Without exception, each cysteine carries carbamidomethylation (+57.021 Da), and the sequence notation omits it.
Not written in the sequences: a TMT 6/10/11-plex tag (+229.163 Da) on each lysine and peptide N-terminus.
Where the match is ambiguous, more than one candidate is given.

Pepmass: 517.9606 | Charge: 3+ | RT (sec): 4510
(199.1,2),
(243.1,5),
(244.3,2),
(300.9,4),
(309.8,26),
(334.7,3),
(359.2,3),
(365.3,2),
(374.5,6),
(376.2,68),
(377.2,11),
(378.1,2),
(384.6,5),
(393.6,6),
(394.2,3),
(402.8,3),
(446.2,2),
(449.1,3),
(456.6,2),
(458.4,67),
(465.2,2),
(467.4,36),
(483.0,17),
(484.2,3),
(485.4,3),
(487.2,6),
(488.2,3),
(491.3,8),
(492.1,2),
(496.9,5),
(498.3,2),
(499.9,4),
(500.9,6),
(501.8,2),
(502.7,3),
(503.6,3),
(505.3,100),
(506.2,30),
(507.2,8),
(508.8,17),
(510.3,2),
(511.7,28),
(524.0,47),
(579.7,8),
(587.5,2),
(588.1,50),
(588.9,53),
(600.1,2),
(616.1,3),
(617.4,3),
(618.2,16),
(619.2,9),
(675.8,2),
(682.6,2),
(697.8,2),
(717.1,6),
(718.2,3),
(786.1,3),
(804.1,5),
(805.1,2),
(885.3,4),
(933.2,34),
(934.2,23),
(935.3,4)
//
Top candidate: ASLDTSELEK via the M+1 peak, 45%; or YSVPEELEK, 40%
Different peptides fit this precursor.
Explained peaks (top candidate): b1 = 300.9, y3^2+ = 309.8, y1 = 376.2, y1 isotope = 377.2, b7-H2O^2+ = 458.4, b7^2+ = 467.4, b3-H2O = 483.0, y2 = 505.3, y2 isotope = 506.2, parent-H2O^3+ = 511.7, b8^2+ = 524.0, b9-H2O^2+ or b9-NH3^2+ = 579.7, b9^2+ = 588.1, b4 = 616.1, y3 = 618.2, y3 isotope = 619.2, b5 = 717.1, b5 isotope = 718.2, b7 = 933.2, b7 isotope = 934.2

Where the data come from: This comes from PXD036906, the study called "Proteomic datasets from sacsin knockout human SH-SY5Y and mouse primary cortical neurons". The sample was taken from Mus musculus. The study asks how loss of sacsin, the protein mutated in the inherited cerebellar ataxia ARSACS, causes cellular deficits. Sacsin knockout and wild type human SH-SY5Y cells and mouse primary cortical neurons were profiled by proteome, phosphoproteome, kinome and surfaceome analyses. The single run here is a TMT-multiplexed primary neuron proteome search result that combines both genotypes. The protease here was trypsin. How were the ions fragmented? By CID. Expect fragment mass errors of up to 0.5 m/z.